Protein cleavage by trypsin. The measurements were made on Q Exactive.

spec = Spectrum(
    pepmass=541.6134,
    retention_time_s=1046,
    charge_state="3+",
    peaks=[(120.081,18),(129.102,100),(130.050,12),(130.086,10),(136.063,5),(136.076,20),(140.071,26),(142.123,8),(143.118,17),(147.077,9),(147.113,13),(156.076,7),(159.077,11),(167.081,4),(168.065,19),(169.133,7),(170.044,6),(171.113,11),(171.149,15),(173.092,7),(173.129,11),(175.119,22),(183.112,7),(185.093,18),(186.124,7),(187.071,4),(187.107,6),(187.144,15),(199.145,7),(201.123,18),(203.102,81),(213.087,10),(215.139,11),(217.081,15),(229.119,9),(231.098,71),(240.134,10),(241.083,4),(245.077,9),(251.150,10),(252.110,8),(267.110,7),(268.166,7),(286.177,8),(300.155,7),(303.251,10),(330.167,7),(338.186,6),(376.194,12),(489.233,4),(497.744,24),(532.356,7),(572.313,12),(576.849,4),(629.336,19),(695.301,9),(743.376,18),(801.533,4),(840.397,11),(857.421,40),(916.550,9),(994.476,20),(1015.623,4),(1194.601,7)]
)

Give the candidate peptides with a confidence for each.
TEVVSIHNNGPVSNR
Conf.: almost certain, 99%

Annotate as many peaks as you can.
y1 175.119
y3 376.194
y5 572.313
y6 629.336
y7 743.376
y8 857.421
y11 1194.601
b2 231.098
b3 330.167
b9++ 497.744
y8-NH3 840.397
b2-H2O 213.087
b9-NH3++ 489.233
a2 203.102
int. VVS-H2O 268.166
int. VVS 286.177

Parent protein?
Auxiliary Activity family 9 catalytic domain-containing protein (AA0117_g3921, A0A4Q4NNE7, Alternaria alternata), residues 201 to 215 (not unique: other genes encoding it, 1).

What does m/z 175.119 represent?
The m/z 175.119 peak is y1, meaning the last residue (R), charge 1+.